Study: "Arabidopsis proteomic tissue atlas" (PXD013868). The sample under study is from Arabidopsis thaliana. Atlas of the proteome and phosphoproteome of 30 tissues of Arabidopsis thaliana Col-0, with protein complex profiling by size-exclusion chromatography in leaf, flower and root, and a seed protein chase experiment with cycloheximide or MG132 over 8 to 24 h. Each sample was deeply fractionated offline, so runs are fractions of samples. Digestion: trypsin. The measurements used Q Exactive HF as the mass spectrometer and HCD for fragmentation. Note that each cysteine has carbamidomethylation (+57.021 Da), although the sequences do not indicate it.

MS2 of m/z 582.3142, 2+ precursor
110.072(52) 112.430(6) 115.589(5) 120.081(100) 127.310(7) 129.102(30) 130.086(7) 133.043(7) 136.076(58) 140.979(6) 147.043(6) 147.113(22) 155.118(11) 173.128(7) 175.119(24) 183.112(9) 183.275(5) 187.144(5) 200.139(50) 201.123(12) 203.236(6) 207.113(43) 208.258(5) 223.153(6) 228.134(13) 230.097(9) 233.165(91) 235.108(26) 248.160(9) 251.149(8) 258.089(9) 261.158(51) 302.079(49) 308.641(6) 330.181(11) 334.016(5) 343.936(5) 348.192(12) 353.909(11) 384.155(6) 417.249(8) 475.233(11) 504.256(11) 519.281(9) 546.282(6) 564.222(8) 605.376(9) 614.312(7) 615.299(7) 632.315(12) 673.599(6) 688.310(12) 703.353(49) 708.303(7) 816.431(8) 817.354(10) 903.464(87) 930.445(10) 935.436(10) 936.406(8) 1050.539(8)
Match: LFSLAQGWGGK
Certainty: secure
PTMs: none
Elemental formula: C55H82N14O14
Monoisotopic mass: 1162.6135 Da
Error: +0.3 ppm
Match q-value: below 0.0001
Fragment ions:
- 120.081: immonium F
- 129.102: y(1)-H2O
- 130.086: y(1)-NH3
- 147.113: y(1)
- 173.128: internal SL-CO
- 183.112: internal SL-H2O
- 201.123: internal SL
- 207.113: internal FS-CO
- 233.165: a(2)
- 235.108: internal FS
- 261.158: b(2)
- 330.181: b(3)-H2O
- 348.192: b(3)
- 504.256: y(5)
- 632.315: y(6)
- 703.353: y(7)
- 816.431: y(8)
- 903.464: b(8)
- 1050.539: y(10)